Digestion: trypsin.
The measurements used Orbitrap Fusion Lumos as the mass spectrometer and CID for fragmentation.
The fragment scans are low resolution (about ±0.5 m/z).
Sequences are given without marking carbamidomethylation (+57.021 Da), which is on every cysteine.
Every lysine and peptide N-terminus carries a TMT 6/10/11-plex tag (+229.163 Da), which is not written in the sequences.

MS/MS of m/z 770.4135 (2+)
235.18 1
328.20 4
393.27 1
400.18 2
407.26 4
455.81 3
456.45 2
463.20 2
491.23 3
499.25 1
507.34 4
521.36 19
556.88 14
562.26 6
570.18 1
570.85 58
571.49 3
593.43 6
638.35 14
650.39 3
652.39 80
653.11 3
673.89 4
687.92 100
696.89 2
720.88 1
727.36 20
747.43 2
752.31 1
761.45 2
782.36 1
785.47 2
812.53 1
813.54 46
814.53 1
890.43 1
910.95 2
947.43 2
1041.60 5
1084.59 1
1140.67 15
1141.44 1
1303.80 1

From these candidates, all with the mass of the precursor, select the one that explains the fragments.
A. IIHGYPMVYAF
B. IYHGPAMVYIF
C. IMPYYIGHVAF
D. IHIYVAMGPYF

A, i.e. IIHGYPMVYAF. Compare the matched b and y ions: 20 for A, 1 for B, 4 for C and 3 for D.

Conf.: 0.99
Fragment ions:
* 400.18 = y3
* 407.26 = b5++
* 455.81 = b6++
* 499.25 = y4
* 521.36 = b7++
* 570.85 = b8++
* 593.43 = b3
* 650.39 = b4
* 652.39 = b9++
* 687.92 = b10++
* 727.36 = y6
* 761.45 = prec-H2O++
* 785.47 = a5
* 813.54 = b5
* 814.53 = b5 iso1
* 947.43 = y8
* 1041.60 = b7
* 1140.67 = b8